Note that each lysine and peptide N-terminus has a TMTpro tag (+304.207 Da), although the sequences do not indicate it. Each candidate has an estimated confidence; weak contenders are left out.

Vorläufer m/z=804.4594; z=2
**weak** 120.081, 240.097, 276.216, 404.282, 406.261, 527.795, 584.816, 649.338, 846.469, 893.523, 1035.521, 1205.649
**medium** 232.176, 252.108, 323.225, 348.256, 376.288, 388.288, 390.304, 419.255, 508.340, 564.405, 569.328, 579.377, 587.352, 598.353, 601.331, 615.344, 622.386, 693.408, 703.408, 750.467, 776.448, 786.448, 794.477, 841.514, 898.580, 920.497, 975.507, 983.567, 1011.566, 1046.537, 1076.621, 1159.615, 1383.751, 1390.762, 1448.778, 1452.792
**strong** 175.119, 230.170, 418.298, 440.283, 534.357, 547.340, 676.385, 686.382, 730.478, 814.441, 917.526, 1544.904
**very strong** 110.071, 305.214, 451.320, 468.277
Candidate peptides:
1) YFAQPVM[Oxidation]K - almost certain, 99%
Mods: oxidation on M7 | Calculated mass: 1606.9038 Da | Share of listed intensity explained: 37% | Bonds covered: 6 of 7 | Protein's organism: Mus musculus | Precursor neutral mass: 1606.904 Da
Peaks accounted for: {"120.081": "imm(F)", "305.214": "intact tag", "440.283": "a1", "451.320": "y1", "468.277": "b1", "534.357": "y2-CH4SO", "587.352": "a2", "598.353": "y2", "615.344": "b2", "686.382": "b3", "730.478": "y4-CH4SO", "786.448": "a4", "794.477": "y4", "814.441": "b4"}

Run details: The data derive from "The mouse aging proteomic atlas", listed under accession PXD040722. Sample: Mus musculus. Sample details: strain: C57BL/6J; genotype: wild type; mixed in run: ages 6, 15, 24 and 30 months. Proteolysis was carried out with trypsin. Instrument | Orbitrap Fusion Lumos.